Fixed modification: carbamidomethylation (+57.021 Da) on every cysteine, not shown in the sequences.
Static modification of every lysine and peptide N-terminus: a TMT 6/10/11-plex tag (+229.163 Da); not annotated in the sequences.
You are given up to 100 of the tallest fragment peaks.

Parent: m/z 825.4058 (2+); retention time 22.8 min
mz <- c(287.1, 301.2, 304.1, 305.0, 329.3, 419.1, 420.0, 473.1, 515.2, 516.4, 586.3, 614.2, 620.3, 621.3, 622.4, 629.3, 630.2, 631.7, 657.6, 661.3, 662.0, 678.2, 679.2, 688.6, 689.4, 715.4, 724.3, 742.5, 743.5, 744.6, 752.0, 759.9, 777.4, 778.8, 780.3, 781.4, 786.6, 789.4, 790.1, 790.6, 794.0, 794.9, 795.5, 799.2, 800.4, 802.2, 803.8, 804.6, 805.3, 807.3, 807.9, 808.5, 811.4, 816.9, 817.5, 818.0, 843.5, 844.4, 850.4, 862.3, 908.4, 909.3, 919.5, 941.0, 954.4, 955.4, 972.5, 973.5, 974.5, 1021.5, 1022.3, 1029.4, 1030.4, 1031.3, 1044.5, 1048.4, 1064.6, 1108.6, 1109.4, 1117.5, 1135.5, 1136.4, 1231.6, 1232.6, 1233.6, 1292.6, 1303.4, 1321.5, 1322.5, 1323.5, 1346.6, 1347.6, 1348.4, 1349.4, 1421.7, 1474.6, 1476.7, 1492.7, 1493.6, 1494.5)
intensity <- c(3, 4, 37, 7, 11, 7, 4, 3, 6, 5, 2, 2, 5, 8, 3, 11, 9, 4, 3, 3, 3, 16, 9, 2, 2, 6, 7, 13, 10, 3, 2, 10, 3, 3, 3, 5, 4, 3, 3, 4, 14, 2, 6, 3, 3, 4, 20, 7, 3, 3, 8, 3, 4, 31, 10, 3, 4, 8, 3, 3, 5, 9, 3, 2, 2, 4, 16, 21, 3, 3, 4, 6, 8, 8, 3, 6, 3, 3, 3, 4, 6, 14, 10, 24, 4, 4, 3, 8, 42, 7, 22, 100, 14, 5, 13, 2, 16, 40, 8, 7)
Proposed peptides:
#1 VWNITEGSDDER (prob. 99%)
Monoisotopic mass: 1648.7896 Da | Error: +4.5 ppm | Intensity explained: 26% | Bonds covered: 9 of 11 | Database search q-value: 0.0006 | Taxon: Escherichia coli
Fragment ions: y2-NH3+ = 287.1, a1+ = 301.2, y2+ = 304.1, b1+ = 329.3, y3+ = 419.1, b2+ = 515.2, y5+ = 621.3, y5+ iso1 = 622.4, b3+ = 629.3, y6+ = 678.2, y6+ iso1 = 679.2, b4-H2O+ = 724.3, b4+ = 742.5, y7+ = 807.3, b5+ = 843.5, y8+ = 908.4, b6-H2O+ = 954.4, b6-NH3+ = 955.4, b6+ = 972.5, y9+ = 1021.5, y10+ = 1135.5, b9+ = 1231.6, y11+ = 1321.5, b10+ = 1346.6

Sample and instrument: In terms of species, the sample is from Escherichia coli. Experimental condition: strain: DH5-alpha; material: cell lysate digest; medium: LB broth. Protease for the digest: trypsin. MS/MS on Orbitrap Fusion, fragmentation by CID. MS2 resolution: low (0.5 m/z tolerance).